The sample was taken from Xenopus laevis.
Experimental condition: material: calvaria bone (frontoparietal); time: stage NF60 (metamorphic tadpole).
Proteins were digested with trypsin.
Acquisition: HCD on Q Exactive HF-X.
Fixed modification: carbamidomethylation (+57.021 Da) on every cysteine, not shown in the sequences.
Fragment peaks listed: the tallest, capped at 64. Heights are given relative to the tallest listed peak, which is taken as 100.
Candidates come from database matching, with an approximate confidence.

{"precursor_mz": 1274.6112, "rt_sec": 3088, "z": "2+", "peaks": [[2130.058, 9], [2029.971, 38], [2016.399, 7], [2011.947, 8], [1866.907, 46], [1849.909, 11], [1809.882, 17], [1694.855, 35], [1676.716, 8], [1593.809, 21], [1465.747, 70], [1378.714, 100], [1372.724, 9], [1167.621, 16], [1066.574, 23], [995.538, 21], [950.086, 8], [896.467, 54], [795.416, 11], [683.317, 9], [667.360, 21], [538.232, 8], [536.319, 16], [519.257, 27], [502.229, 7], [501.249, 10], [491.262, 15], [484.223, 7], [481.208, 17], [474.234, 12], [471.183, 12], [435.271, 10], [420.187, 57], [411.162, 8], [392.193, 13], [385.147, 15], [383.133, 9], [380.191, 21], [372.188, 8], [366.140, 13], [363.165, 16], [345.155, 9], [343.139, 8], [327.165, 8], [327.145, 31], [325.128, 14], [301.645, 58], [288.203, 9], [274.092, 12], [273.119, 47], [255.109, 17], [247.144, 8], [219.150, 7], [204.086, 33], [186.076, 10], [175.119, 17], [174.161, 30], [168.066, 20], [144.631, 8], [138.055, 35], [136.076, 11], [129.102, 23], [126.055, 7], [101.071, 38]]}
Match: GSQFVYGDTQSPNTAVTQMTFLR [very strong]
Cleavages seen: 19 of 22
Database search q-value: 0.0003
Observed mass: 2547.208 Da
Residues the ladder does not order: G1-Q3, P12-N13
Ion assignments:
  1378.714 y12
  1465.747 y13
  420.187 b4
  896.467 y7
  273.119 b3
  1866.907 y17
  101.071 immonium Q
  2029.971 y18
  1694.855 y15
  519.257 b5
  1066.574 y9
  1593.809 y14
  995.538 y8
  667.360 y5
  255.109 b3-H2O
  1809.882 y16
  175.119 y1
  363.165 int. SQF
  536.319 y4
  1167.621 y10
  491.262 a5
  392.193 a4
  795.416 y6
  136.076 immonium Y
  501.249 b5-H2O
  435.271 y3
  288.203 y2
  345.155 int. SQF-H2O
  247.144 int. FV
  2011.947 y18-H2O
  219.150 int. FV-CO
  502.229 b5-NH3